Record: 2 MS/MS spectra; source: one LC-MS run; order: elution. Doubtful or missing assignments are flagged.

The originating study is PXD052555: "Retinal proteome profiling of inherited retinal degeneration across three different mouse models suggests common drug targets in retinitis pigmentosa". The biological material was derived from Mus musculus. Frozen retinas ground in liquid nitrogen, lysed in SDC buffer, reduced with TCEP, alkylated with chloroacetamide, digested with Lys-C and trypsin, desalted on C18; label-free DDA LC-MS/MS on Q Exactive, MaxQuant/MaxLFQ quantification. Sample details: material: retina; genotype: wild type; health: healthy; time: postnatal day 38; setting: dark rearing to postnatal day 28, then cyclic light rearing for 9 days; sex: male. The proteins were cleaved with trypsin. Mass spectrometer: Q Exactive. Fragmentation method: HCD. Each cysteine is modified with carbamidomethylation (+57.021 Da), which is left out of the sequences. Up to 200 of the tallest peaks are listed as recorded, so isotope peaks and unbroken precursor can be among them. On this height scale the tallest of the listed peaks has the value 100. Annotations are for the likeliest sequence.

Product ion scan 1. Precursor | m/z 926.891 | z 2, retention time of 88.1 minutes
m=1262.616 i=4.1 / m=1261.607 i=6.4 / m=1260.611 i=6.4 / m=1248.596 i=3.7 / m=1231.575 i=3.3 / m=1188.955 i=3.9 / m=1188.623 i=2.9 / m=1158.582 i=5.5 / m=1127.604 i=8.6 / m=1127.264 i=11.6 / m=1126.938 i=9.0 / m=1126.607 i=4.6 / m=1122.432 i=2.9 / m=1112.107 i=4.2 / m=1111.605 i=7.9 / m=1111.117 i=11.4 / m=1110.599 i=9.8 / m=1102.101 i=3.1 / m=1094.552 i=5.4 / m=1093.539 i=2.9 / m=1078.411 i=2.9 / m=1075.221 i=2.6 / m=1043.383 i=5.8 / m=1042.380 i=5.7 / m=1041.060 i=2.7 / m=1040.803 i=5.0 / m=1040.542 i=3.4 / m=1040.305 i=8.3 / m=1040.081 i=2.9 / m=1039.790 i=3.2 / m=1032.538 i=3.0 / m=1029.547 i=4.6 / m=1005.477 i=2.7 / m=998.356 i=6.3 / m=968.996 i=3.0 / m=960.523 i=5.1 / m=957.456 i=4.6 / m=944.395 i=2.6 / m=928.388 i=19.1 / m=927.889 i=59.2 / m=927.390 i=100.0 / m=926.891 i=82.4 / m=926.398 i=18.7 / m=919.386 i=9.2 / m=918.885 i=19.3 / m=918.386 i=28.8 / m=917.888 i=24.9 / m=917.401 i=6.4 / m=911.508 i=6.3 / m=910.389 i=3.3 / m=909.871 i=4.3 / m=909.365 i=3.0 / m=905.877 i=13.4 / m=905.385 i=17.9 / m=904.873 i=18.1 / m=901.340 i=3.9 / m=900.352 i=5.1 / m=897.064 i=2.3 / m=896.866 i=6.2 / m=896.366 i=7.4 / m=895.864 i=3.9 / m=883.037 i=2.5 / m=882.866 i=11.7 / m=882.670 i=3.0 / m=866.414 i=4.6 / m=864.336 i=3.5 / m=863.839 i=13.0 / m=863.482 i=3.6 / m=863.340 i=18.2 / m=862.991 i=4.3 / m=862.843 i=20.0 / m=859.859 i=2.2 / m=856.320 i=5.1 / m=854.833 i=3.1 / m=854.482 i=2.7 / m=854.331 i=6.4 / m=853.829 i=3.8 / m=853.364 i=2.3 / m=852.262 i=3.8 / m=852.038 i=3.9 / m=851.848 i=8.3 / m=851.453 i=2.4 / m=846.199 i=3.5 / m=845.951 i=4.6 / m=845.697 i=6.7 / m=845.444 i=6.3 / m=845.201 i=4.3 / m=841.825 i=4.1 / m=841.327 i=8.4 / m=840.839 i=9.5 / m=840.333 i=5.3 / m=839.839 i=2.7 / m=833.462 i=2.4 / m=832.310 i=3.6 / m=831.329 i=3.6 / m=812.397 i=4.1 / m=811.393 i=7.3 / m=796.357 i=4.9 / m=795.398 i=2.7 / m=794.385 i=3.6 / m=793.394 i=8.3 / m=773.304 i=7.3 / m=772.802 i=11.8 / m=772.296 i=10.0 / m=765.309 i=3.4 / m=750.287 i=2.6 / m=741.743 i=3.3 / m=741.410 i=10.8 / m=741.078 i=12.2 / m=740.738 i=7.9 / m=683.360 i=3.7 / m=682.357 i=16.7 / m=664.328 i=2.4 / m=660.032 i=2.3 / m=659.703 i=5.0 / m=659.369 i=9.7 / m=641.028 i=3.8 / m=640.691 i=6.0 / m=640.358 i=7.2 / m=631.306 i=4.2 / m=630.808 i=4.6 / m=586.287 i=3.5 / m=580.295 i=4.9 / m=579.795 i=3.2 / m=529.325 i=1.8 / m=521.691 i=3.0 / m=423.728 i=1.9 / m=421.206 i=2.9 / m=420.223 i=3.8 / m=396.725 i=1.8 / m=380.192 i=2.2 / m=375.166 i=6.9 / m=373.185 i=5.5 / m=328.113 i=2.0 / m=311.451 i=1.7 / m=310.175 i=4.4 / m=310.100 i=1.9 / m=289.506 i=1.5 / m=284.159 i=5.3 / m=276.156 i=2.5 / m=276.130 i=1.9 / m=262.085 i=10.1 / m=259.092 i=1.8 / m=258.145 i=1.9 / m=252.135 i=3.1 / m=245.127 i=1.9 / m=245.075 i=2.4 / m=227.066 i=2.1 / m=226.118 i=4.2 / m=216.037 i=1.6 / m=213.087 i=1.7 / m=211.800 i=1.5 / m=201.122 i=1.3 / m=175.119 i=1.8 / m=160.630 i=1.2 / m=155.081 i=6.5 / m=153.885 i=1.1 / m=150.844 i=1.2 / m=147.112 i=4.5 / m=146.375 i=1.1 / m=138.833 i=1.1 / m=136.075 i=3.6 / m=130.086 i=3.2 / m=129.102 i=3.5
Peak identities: 129.102 -> y1-H2O | 130.086 -> y1-NH3 | 136.075 -> immonium Y | 147.112 -> y1 | 262.085 -> b2 | 310.175 -> y2 | 375.166 -> b3 | 420.223 -> y3-H2O | 421.206 -> y3-NH3 | 682.357 -> y5 | 683.360 -> y5 iso1 | 793.394 -> y6-H2O | 796.357 -> y13^2+ | 811.393 -> y6 | 812.397 -> y6 iso1 | 917.888 -> precursor-H2O^2+ | 918.386 -> precursor-H2O^2+ iso1 | 918.885 -> precursor-H2O^2+ iso2 | 919.386 -> precursor-H2O^2+ iso3 | 926.891 -> precursor^2+ | 927.390 -> precursor^2+ iso1 | 927.889 -> precursor^2+ iso2 | 928.388 -> precursor^2+ iso3 | 1042.380 -> b9 | 1043.383 -> b9 iso1 | 1122.432 -> y9
Sequences that fit:
1. TCLLNETGDEPFQYK with a calcium ion in place of two protons (+37.947 Da); the site is not settled, 90%

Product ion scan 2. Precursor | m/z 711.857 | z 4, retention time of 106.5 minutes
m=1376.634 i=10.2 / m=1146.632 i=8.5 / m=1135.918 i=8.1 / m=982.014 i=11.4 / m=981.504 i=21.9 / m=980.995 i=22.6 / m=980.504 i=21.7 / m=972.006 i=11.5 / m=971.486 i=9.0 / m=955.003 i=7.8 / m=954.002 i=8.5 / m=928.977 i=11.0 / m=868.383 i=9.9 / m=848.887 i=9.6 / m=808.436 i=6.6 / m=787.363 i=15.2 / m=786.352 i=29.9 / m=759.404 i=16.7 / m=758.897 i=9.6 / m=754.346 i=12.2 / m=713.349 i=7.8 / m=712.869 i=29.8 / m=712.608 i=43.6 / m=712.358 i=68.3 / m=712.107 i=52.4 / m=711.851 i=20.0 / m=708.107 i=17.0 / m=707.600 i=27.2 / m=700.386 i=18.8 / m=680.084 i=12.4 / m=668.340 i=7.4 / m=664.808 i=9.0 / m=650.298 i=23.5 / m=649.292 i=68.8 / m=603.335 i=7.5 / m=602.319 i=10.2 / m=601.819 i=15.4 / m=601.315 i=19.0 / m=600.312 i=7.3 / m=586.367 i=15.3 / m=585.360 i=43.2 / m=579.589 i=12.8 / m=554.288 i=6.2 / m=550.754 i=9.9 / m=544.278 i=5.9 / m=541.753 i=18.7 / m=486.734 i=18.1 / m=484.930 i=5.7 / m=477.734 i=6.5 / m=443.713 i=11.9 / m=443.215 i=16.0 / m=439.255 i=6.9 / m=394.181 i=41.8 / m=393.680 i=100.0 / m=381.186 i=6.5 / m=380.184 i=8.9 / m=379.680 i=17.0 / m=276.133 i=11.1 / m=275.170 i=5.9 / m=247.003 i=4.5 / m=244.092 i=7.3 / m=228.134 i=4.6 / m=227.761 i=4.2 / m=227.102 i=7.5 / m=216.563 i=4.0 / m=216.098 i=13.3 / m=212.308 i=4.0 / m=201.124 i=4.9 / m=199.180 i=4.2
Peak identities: 216.098 -> int(SQ) | 227.102 -> int(EP) | 228.134 -> int(QV) | 393.680 -> b6^2+ | 394.181 -> b6^2+ iso1 | 439.255 -> int(PELV) | 443.215 -> b7^2+ | 443.713 -> b7^2+ iso1 | 477.734 -> b8-H2O^2+ | 486.734 -> b8^2+ | 541.753 -> b9-H2O^2+ | 550.754 -> b9^2+ | 585.360 -> y5 | 586.367 -> y5 iso1 | 603.335 -> y11^2+ | 649.292 -> b5 | 650.298 -> b5 iso1 | 664.808 -> b11^2+ | 707.600 -> precursor-NH3^4+ | 758.897 -> y14^2+ | 759.404 -> y14^2+ iso1 | 786.352 -> b6 | 848.887 -> b15^2+ | 868.383 -> b7-NH3 | 971.486 -> y18-H2O^2+ | 972.006 -> y18-NH3^2+ | 980.504 -> y18^2+
Sequences that fit:
1. RDYVDHVSQVEPVDGVVLVDPELVK + a calcium ion in place of two protons (+37.947 Da) (site open), 40%